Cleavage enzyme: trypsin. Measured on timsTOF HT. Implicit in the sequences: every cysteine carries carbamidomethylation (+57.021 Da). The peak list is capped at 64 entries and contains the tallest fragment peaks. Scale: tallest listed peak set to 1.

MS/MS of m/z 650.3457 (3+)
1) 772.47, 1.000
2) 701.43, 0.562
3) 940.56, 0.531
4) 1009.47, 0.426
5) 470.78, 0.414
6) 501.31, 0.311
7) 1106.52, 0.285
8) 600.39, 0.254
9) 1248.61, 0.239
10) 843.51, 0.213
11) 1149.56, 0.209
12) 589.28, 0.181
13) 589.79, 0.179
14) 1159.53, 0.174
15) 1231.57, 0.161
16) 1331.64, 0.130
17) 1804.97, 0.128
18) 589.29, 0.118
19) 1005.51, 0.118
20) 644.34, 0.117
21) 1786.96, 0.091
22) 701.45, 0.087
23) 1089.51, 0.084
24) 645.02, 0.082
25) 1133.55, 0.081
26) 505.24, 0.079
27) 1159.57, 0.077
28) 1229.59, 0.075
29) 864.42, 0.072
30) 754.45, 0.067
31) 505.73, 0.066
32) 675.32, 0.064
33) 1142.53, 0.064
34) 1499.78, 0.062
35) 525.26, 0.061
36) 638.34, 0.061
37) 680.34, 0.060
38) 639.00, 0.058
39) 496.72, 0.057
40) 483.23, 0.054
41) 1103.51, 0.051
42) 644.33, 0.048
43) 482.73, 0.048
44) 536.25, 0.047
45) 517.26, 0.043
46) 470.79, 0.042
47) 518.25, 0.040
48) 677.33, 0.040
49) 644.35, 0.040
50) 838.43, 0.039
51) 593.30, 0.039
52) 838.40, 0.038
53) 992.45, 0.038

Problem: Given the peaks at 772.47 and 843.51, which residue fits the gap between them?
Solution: Delta = 71.04; match: alanine (A) (residue mass 71.04).

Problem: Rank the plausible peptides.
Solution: GSN[Deamidated]GLLHGTGNPAATVNLVR [90%]

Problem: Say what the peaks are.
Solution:
y9^2 470.78
b11-NH3^2 496.72
y4 501.31
b11^2 505.24
b13^2 589.28
y5 600.39
precursor-H2O^3 644.34
b15^2 675.32
b7 680.34
y6 701.43
y7 772.47
b9 838.40
b18^2 838.43
y8 843.51
y9 940.56
b11-NH3 992.45
b11 1009.47
b12-NH3 1089.51
b12 1106.52
b14-NH3 1231.57
b14 1248.61
b15-H2O 1331.64
y18-H2O 1786.96
y18 1804.97